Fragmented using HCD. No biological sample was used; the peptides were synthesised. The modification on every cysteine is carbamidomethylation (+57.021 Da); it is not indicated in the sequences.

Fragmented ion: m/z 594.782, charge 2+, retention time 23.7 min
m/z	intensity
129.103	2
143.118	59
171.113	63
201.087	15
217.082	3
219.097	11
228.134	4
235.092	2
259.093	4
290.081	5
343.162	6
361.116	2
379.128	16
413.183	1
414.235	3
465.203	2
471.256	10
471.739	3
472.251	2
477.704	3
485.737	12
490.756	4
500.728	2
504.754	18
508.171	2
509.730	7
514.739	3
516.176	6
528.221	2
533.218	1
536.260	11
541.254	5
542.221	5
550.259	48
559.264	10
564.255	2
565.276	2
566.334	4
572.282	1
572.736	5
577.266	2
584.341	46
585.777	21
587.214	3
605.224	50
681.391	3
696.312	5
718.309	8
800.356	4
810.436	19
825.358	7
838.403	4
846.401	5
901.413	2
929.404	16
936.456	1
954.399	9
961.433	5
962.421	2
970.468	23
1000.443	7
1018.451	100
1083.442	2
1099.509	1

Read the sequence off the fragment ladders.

For the precursor at m/z 594.782 in charge state 2+, the neutral mass is 1187.549 Da.

y ions read from the C-terminal end; the starting point is water plus a proton (19.018):
y2 219.097: +200.079 = a gap, perhaps A + E
y3 379.128: +160.031 = C(+57.02)
y4 508.171: +129.043 = E
y5 605.224: +97.053 = P
y6 718.309: +113.085 = L/I
y7 846.401: +128.092 = K
y8 961.433: +115.032 = D
y9 1018.451: +57.018 = G
Remainder from the last y ion to MH+: 170.11 = a gap, perhaps A + V, or G + L/I

For the b series, read from the N-terminus and start from a proton (1.007):
b2 171.113: +170.106 = a gap, perhaps A + V, or G + L/I
b3 228.134: +57.021 = G
b4 343.162: +115.028 = D
b5 471.256: +128.094 = K
b6 584.341: +113.085 = L/I
b7 681.391: +97.050 = P
b8 810.436: +129.045 = E
b9 970.468: +160.032 = C(+57.02)
b10 1099.509: +129.041 = E
Last b ion to MH+ minus water: 71.04 = A

Combined: [170.106]GDKLPECEA. These steps give only the mass of each gap. L stands for leucine or isoleucine, which have the same mass.

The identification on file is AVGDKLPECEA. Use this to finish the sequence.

170.106: AV, 170.106 by calculation
Whole peptide: calculated 1187.549 Da, measured 1187.549.

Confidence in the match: very strong
Marked peaks: y2 (219.097), y3 (379.128), y4 (508.171), y5 (605.224), y6 (718.309), y7 (846.401), y8 (961.433), y9 (1018.451), y9(2+) (509.730), y10(2+) (559.264), b2 (171.113), b3 (228.134), b4 (343.162), b5 (471.256), b6 (584.341), b7 (681.391), b8 (810.436), b9 (970.468), b9(2+) (485.737), b10 (1099.509), b10(2+) (550.259), y2-H2O (201.087), y3-H2O (361.116), y5-H2O (587.214), y9-H2O (1000.443), y9-H2O(2+) (500.728), b6-H2O (566.334), b10-H2O(2+) (541.254), a2 (143.118), precursor-H2O(2+) (585.777), internal-EC (290.081), internal-GDKL (414.235), internal-PECE (516.176)